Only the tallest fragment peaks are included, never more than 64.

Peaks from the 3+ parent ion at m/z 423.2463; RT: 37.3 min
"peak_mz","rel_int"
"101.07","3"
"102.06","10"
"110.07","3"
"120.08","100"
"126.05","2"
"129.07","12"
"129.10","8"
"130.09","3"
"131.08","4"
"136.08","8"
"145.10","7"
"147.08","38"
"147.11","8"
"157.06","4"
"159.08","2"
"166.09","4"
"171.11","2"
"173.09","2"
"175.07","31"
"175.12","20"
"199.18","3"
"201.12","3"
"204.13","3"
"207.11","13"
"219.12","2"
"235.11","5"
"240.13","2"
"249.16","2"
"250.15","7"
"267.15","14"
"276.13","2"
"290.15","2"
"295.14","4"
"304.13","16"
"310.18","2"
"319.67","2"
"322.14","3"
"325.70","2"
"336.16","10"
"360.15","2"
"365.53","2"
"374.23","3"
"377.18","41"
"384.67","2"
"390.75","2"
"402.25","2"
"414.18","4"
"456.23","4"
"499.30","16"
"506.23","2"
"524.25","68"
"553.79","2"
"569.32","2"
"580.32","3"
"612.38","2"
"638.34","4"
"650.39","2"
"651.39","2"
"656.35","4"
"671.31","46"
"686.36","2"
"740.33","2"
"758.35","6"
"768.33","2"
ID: RQGNLSLPLNR
Conf.: 90%
Modifications: none
Elemental formula: C53H94N20O16
Calculated monoisotopic mass: 1266.7157 Da
Precursor error: +1.1 ppm
Share of listed intensity explained: 11%
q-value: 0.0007
Source protein: NAD kinase 2, mitochondrial (NADK2, Q4G0N4)
Protein positions: 340-350
Protein's organism: Homo sapiens
Neutral mass: 1266.717 Da
Interpreted peaks: {"y(1)+": 175.12, "y(3)+": 402.25, "y(4)+": 499.30, "y(4)++": 250.15, "y(5)+": 612.38, "b(4)+": 456.23, "b(5)+": 569.32, "b(6)+": 656.35, "b(6)-H2O+": 638.34, "b(6)-H2O++": 319.67, "immonium Q": 101.07}
Apparently also in the isolation window: SSFFSDR (2+, m/z 423.19): b(2)+ 175.07, y(2)+ 290.15, b(3)+ 322.14, y(3)+ 377.18, y(4)+ 524.25, y(5)+ 671.31, y(6)+ 758.35

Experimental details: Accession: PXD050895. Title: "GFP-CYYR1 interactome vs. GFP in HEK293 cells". The sample was sourced from Homo sapiens. Sample details: strain: HEK293; material: cell lysate; extract: GFP-Trap affinity pull-down. The digest was prepared with trypsin. Fragmentation: HCD; instrument: Q Exactive HF-X.